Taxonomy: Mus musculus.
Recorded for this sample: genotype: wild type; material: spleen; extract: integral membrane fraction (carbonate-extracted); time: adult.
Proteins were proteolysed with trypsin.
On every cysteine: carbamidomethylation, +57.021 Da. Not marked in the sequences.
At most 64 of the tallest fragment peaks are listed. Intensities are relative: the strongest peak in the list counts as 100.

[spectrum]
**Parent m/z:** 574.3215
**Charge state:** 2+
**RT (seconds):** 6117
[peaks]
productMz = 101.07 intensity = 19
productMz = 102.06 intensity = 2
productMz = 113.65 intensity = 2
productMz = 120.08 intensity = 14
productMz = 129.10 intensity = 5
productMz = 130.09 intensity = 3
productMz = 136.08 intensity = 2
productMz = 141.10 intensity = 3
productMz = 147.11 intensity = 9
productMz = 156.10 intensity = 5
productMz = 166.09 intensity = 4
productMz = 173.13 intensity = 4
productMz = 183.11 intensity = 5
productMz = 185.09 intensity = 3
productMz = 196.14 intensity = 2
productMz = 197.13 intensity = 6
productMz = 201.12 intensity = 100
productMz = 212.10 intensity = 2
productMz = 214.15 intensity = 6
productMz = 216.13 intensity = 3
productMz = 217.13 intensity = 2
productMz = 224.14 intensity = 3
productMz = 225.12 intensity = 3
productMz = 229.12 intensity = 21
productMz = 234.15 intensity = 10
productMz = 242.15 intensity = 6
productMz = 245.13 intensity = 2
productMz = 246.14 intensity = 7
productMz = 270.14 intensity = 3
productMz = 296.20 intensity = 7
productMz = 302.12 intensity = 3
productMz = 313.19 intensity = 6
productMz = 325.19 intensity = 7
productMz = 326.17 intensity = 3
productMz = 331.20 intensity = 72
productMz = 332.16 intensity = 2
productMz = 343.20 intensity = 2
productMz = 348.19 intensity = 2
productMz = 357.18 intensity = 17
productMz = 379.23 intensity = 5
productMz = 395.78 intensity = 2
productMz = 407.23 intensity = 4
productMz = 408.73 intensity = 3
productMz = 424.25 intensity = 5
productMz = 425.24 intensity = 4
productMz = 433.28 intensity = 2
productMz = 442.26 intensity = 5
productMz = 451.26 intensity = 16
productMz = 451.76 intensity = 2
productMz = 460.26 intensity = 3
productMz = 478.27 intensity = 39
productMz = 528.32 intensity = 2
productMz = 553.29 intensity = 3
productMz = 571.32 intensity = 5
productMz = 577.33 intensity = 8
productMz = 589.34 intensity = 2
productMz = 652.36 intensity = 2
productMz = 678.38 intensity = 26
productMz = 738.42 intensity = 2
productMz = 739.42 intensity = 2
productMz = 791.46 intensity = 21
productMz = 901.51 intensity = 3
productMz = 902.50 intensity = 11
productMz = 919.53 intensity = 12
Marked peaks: 147.11 y(1) | 234.15 y(2) | 331.20 y(3) | 478.27 y(4) | 577.33 y(5) | 678.38 y(6) | 791.46 y(7) | 919.53 y(8) | 460.26 y(8) 2+ | 229.12 b(2) | 357.18 b(3) | 129.10 y(1)-H2O | 130.09 y(1)-NH3 | 216.13 y(2)-H2O | 313.19 y(3)-H2O | 901.51 y(8)-H2O | 902.50 y(8)-NH3 | 451.26 y(8)-H2O 2+ | 451.76 y(8)-NH3 2+ | 553.29 b(5)-H2O | 652.36 b(6)-H2O | 201.12 a(2) | 185.09 int PS | 214.15 int IQ-CO | 217.13 int FP-CO | 242.15 int IQ | 245.13 int FP | 325.19 int QLT-H2O | 332.16 int FPS | 343.20 int QLT | 348.19 int TVF | 101.07 imm Q | 120.08 imm F
Top candidate: DIQLTVFPSK
ID confidence: 0.99
Cleavages seen: 8 of 9
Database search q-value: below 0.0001
From protein: Vascular cell adhesion protein 1 (Vcam1, P29533)
Taxon: Mus musculus
Residues whose order the peaks leave open: D1-I2